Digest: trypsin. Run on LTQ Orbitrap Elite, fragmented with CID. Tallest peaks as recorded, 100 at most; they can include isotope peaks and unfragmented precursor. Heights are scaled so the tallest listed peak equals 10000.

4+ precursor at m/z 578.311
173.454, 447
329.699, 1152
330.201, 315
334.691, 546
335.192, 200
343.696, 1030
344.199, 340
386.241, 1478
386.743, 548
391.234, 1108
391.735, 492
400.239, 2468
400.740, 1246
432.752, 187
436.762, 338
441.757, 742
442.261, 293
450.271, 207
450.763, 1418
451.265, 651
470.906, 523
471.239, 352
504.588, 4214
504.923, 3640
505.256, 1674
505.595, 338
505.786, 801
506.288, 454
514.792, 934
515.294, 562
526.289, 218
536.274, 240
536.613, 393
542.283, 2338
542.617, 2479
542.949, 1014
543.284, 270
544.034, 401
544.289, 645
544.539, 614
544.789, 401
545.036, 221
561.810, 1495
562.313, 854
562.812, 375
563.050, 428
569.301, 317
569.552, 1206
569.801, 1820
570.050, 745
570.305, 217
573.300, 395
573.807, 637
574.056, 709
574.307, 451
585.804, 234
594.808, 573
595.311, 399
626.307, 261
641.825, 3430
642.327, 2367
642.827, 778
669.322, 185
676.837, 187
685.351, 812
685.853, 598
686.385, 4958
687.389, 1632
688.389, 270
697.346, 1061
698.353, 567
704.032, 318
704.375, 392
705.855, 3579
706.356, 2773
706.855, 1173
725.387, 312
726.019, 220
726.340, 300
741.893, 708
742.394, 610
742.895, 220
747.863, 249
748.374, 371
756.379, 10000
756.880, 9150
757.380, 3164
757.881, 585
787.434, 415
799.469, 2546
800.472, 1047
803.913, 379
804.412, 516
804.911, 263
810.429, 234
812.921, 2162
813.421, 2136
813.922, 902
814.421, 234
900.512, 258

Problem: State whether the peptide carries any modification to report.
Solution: Yes, this peptide has carbamidomethylation on C10 and carbamidomethylation on C16.

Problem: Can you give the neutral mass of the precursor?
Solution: With 1.00728 as the proton mass, (m/z − 1.00728) × 4 = 2309.215 Da.

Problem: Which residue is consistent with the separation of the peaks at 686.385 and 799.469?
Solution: Observed difference: 113.084. Matching residue: leucine or isoleucine (L/I). Residue mass: 113.084.

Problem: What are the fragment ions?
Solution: 334.691 = b(6)-H2O++, 335.192 = b(6)-H2O++ M+1, 343.696 = b(6)++, 344.199 = b(6)++ M+1, 391.234 = b(7)-H2O++, 391.735 = b(7)-H2O++ M+1, 400.239 = b(7)++, 400.740 = b(7)++ M+1, 441.757 = b(8)-H2O++, 442.261 = b(8)-H2O++ M+1, 450.763 = b(8)++, 451.265 = b(8)++ M+1, 470.906 = y(11)+++, 471.239 = y(11)+++ M+1, 504.588 = y(12)+++, 504.923 = y(12)+++ M+1, 505.256 = y(12)+++ M+2, 505.595 = y(12)+++ M+3, 505.786 = b(9)-H2O++, 506.288 = b(9)-H2O++ M+1, 514.792 = b(9)++, 515.294 = b(9)++ M+1, 526.289 = y(8)++, 542.283 = y(13)+++, 542.617 = y(13)+++ M+1, 542.949 = y(13)+++ M+2, 543.284 = y(13)+++ M+3, 561.810 = y(9)++, 562.313 = y(9)++ M+1, 562.812 = y(9)++ M+2, 573.300 = b(5)+, 573.807 = precursor-H2O++++, 574.056 = precursor-NH3++++, 574.307 = precursor-NH3++++ M+1, 585.804 = b(10)-H2O++, 594.808 = b(10)++, 595.311 = b(10)++ M+1, 626.307 = y(4)+, 641.825 = y(10)++, 642.327 = y(10)++ M+1, 642.827 = y(10)++ M+2, 685.351 = b(12)-H2O++, 685.853 = b(12)-H2O++ M+1, 686.385 = b(6)+, 687.389 = b(6)+ M+1, 688.389 = b(6)+ M+2, 697.346 = y(5)+, 698.353 = y(5)+ M+1, 704.032 = y(17)+++, 705.855 = y(11)++, 706.356 = y(11)++ M+1, 706.855 = y(11)++ M+2, 741.893 = b(13)-H2O++, 742.394 = b(13)-H2O++ M+1, 742.895 = b(13)-H2O++ M+2, 747.863 = y(12)-NH3++, 756.379 = y(12)++, 756.880 = y(12)++ M+1, 757.380 = y(12)++ M+2, 757.881 = y(12)++ M+3, 799.469 = b(7)+, 800.472 = b(7)+ M+1, 803.913 = y(13)-H2O++, 804.412 = y(13)-NH3++, 804.911 = y(13)-NH3++ M+1, 810.429 = y(6)+, 812.921 = y(13)++, 813.421 = y(13)++ M+1, 813.922 = y(13)++ M+2, 814.421 = y(13)++ M+3, 900.512 = b(8)+

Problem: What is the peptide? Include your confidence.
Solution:
1) TVRDTLITQC[+57.0215]AQILAC[+57.0215]YRK (confidence 99%)

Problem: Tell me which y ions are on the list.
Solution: y4, y5, y6, y8, y9, y10, y11, y12, y13 and y17.

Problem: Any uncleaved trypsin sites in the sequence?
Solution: The peptide has 2, after R3 and R18.

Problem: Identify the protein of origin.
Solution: SEC24 homolog C, COPII coat complex component (Sec24c, G3X972), residues 868 to 886.